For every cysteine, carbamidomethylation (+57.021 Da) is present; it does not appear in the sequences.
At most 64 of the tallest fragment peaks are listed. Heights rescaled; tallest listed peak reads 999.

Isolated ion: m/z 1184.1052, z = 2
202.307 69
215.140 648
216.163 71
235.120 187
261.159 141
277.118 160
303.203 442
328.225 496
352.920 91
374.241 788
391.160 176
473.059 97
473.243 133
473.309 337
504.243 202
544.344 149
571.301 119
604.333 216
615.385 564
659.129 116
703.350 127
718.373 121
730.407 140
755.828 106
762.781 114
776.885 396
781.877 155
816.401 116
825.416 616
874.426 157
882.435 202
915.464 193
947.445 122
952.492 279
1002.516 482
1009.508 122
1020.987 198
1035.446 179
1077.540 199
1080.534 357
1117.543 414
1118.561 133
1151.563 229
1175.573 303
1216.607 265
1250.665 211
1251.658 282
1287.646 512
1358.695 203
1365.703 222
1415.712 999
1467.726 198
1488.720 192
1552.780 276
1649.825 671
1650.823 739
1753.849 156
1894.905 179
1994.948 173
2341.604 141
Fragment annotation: 303.20 y3+ +GVK; 374.24 y4+ +A; 473.31 y5+ +V; 544.34 y6+ +A; 615.39 y7+ +A; 730.41 y8+ +D; 1002.52 y11+ +SNA; 1117.54 y12+ +D; 1216.61 y13+ +V; 1287.65 y14+ +A; 1358.70 y15+ +A; 1415.71 y16+ +G; 1552.78 y17+ +H; 776.89 y17++; 1649.83 y18+ +P; 825.42 y18++; 882.44 y19++ +N; 215.14 b2+ +TI; 328.23 b3+ +I; 604.33 b5+ +FE; 718.37 b6+ +N; 952.49 b8+ +PH; 1009.51 b9+ +G; 1080.53 b10+ +A; 1151.56 b11+ +A; 1250.67 b12+ +V; 1365.70 b13+ +D; 1894.91 b19+; 816.40 y18-H2O++; 1175.57 parent-NH3++; 235.12 int(PH); 261.16 int(IF); 277.12 int(FE); 391.16 int(FEN); 504.24 int(IFEN); 1251.66 b12+ isotope; 1650.82 y18+ isotope
Top candidate: TIIFENPHGAAVDSNADAAVAGVK, 0.99
Precursor mass error: +3.9 ppm
Intensity explained: 80%
Cleavages seen: 17 of 23
Protein match: Apolipophorin isoform X1 (LOC113521068, A0A6J1X726)
Location: 278-301
Organism: Galleria mellonella
Stretches of unproven order: T1-I2, F4-E5, S14-A16, G22-K24

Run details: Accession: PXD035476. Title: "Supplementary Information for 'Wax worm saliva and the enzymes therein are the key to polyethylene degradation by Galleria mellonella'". The analysed material came from Galleria mellonella. Sample details: material: saliva; time: larva; medium: beeswax. Cleaved with trypsin. Instrument for these spectra: Q Exactive HF.